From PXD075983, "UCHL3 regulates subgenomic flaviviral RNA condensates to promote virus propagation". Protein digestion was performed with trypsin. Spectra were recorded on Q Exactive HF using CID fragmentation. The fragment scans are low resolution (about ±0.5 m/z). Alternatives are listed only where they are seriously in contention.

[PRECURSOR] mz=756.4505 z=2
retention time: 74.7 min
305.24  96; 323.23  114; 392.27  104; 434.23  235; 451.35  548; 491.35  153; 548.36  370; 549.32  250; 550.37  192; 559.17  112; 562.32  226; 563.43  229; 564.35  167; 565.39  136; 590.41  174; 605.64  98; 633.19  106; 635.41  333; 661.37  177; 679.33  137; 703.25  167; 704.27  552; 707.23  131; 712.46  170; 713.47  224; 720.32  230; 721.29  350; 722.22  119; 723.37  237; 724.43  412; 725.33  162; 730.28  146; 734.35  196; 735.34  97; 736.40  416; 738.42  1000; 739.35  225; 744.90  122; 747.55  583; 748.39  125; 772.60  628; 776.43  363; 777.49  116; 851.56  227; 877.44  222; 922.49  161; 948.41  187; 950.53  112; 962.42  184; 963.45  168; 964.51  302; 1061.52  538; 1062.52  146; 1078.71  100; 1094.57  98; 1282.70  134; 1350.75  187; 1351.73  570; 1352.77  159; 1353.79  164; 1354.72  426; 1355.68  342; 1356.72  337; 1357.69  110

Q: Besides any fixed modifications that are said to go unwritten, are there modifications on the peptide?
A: Yes (a TMTpro tag on the N-terminus and a TMTpro tag on K9).

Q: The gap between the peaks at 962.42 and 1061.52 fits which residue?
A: Measured gap 99.10 versus residue mass 99.07: a match to valine (V).

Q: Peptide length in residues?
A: Residues: 9.

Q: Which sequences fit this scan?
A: [TMTpro]-SVVADGEVK[TMTpro], probability 0.99

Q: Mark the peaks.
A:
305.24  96 none; 323.23  114 none; 392.27  104 b(1); 434.23  235 y(1)-NH3; 451.35  548 y(1); 491.35  153 b(2); 548.36  370 none; 549.32  250 none; 550.37  192 y(2); 559.17  112 none; 562.32  226 a(3); 563.43  229 none; 564.35  167 none; 565.39  136 none; 590.41  174 b(3); 605.64  98 none; 633.19  106 none; 635.41  333 none; 661.37  177 b(4); 679.33  137 y(3); 703.25  167 none; 704.27  552 none; 707.23  131 none; 712.46  170 none; 713.47  224 none; 720.32  230 none; 721.29  350 none; 722.22  119 none; 723.37  237 none; 724.43  412 none; 725.33  162 none; 730.28  146 none; 734.35  196 none; 735.34  97 none; 736.40  416 y(4); 738.42  1000 none; 739.35  225 none; 744.90  122 none; 747.55  583 parent-H2O^2+; 748.39  125 none; 772.60  628 none; 776.43  363 b(5); 777.49  116 b(5) isotope; 851.56  227 y(5); 877.44  222 none; 922.49  161 y(6); 948.41  187 none; 950.53  112 none; 962.42  184 b(7); 963.45  168 none; 964.51  302 none; 1061.52  538 b(8); 1062.52  146 b(8) isotope; 1078.71  100 none; 1094.57  98 none; 1282.70  134 none; 1350.75  187 none; 1351.73  570 none; 1352.77  159 none; 1353.79  164 none; 1354.72  426 none; 1355.68  342 none; 1356.72  337 none; 1357.69  110 none

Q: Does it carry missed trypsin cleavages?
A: No, none.

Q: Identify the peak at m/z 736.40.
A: m/z 736.40, ion y(4), the last 4 residues (GEVK), charge 1+.

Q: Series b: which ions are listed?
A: b1, b2, b3, b4, b5, b7 and b8.